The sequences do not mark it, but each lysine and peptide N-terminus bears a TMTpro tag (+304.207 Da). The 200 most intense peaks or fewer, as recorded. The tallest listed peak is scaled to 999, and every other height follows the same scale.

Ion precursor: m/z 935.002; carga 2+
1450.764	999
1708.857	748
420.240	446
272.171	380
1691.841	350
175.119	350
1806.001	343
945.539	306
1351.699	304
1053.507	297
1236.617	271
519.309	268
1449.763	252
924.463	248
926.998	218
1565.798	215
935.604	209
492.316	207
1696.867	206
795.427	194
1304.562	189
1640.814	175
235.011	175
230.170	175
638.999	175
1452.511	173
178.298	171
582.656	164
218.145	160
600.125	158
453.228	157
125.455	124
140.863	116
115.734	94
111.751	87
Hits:
1) DVM(+31.99)LEELSLLTNR: fairly high, 90%
Mods: dioxidation on M3 | Molecular formula: C73[13C]7H138N18[15N]2O28S | Calculated monoisotopic mass: 1867.9886 Da | Bond coverage: 6 of 12 | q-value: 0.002 | From protein: Myozenin-1 (Myoz1, Q9JK37) | Protein positions: 43-55 | Protein's organism: Mus musculus | Measured neutral mass: 1867.989 Da | Order not fixed by the main ion series: M3-L4, L7-N12
Matched peaks:
175.119  y1
945.539  y8
1449.763  y12
420.240  b1
519.309  b2
795.427  b4
924.463  b5
1053.507  b6

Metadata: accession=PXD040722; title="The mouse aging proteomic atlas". Source organism: Mus musculus. The proteins were cleaved with trypsin. Acquisition instrument: Orbitrap Fusion Lumos.